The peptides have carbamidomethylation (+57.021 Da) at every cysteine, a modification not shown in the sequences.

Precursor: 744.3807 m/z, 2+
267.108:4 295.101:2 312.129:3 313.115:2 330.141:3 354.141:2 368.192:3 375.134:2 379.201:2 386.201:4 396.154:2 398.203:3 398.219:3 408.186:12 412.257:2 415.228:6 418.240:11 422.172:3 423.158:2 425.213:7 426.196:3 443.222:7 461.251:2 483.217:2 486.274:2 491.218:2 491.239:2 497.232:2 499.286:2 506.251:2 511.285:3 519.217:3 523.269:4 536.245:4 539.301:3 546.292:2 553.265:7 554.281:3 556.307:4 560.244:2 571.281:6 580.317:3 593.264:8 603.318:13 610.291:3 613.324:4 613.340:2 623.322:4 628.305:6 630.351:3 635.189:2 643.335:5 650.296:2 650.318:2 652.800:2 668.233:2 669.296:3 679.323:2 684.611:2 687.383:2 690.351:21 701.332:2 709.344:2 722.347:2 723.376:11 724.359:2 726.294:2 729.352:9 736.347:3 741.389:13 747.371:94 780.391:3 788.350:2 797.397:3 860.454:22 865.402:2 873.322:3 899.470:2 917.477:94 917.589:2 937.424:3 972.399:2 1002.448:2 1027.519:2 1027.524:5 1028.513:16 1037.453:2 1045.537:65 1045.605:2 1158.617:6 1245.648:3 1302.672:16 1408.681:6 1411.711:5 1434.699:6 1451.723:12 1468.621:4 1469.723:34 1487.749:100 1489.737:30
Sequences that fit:
1) GQGSIQGLGSGQGSVR | secure, 99%
Matched intensity: 68%; Cleavages seen: 11 of 15; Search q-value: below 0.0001; Protein match: Hyphally regulated cell wall protein 1-like isoform X14 (LOC113070964, A0A6P6MVW5); Neutral mass: 1486.747 Da
Fragment ions: [(418.240, "y4"), (546.292, "y5"), (603.318, "y6"), (690.351, "y7"), (747.371, "y8"), (860.454, "y9"), (917.477, "y10"), (1045.537, "y11"), (523.269, "y11++"), (1158.617, "y12"), (1245.648, "y13"), (623.322, "y13++"), (1302.672, "y14"), (330.141, "b4"), (443.222, "b5"), (571.281, "b6"), (628.305, "b7"), (741.389, "b8"), (899.470, "y10-H2O"), (1027.524, "y11-H2O"), (1028.513, "y11-NH3"), (312.129, "b4-H2O"), (313.115, "b4-NH3"), (425.213, "b5-H2O"), (426.196, "b5-NH3"), (553.265, "b6-H2O"), (610.291, "b7-H2O"), (723.376, "b8-H2O"), (724.359, "b8-NH3"), (780.391, "b9-H2O"), (415.228, "a5"), (1487.749, "precursor"), (386.201, "int. QGSI")]

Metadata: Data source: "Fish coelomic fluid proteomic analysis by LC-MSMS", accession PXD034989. Cleaved with trypsin. Acquired on timsTOF Pro.